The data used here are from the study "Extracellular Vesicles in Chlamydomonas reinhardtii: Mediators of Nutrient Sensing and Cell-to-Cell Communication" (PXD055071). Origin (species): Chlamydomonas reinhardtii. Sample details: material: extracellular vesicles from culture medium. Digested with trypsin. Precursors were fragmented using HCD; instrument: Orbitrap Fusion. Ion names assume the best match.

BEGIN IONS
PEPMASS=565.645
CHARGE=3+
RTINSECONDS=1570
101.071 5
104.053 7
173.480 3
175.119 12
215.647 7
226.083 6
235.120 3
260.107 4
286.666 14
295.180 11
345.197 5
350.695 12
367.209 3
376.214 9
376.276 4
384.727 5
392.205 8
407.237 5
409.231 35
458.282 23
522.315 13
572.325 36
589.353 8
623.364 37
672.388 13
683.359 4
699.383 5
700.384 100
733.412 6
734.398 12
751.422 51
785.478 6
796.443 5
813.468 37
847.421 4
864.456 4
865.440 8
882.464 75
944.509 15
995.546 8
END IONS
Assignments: 101.071 (imm Q) | 104.053 (imm M) | 175.119 (y1) | 235.120 (int(PH)) | 260.107 (int(MQ)) | 345.197 (b1) | 367.209 (y6-H2O 2+) | 376.214 (y6 2+) | 392.205 (y3-NH3) | 409.231 (y3) | 458.282 (b2) | 522.315 (y4) | 572.325 (b3) | 623.364 (y5) | 672.388 (a4) | 683.359 (b4-NH3) | 700.384 (b4) | 733.412 (y6-H2O) | 734.398 (y6-NH3) | 751.422 (y6) | 785.478 (a5) | 796.443 (b5-NH3) | 813.468 (b5) | 864.456 (y7-H2O) | 865.440 (y7-NH3) | 882.464 (y7) | 944.509 (b6) | 995.546 (y8)
Rank 1: [TMT6plex]-DINQIMQTLPHR
Match probability: 99%
PTMs: a TMT 6/10/11-plex tag on the N-terminus | Chemical formula: C70[13C]4H124N21[15N]O21S | Calculated monoisotopic mass: 1693.9137 Da | Backbone bonds with an ion: 10 of 11 | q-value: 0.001 | Protein's organism: Chlamydomonas reinhardtii